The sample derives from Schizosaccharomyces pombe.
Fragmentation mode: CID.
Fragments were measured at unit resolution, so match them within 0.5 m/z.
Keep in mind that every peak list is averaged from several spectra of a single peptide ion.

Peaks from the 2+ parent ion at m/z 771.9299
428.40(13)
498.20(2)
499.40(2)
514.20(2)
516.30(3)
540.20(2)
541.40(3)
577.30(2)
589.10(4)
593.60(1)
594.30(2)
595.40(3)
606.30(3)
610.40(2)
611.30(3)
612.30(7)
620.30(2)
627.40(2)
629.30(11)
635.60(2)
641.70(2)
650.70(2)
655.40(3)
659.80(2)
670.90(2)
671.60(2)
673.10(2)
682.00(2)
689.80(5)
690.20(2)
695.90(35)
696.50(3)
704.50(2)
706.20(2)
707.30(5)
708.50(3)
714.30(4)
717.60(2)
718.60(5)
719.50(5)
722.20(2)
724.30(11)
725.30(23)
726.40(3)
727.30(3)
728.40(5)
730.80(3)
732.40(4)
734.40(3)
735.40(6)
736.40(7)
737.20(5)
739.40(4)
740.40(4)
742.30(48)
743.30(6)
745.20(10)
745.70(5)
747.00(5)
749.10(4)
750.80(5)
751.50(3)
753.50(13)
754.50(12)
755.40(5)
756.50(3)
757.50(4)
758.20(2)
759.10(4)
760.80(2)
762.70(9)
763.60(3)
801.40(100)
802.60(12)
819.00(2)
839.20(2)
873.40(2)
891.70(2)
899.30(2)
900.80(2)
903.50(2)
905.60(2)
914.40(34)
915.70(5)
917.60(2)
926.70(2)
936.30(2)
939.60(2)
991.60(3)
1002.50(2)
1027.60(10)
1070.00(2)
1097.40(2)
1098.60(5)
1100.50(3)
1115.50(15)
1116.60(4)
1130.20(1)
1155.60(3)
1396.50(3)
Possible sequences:
1. DSANQLLPYLPLAK, very strong, 99%
Modified residues: none
Elemental formula: C71H115N17O21
Explained intensity: 53%
Bond coverage: 7 of 13
From protein: Meiotically up-regulated gene 157 protein (mug157, Q10449)
Taxon: Schizosaccharomyces pombe
Order not fixed by the main ion series: D1-N4, P11-K14
Fragment ions: y4 = 428.40, y5 = 541.40, b6-H2O = 611.30, b6-NH3 = 612.30, b6 = 629.30, y6 = 704.50, b7-H2O = 724.30, b7-NH3 = 725.30, b7-NH3 isotope = 726.40, b7 = 742.30, b7 isotope = 743.30, precursor-H2O++ = 762.70, y7 = 801.40, y7 isotope = 802.60, y8 = 914.40, y9 = 1027.60, b10-H2O = 1097.40, b10 = 1115.50, b10 isotope = 1116.60, y10 = 1155.60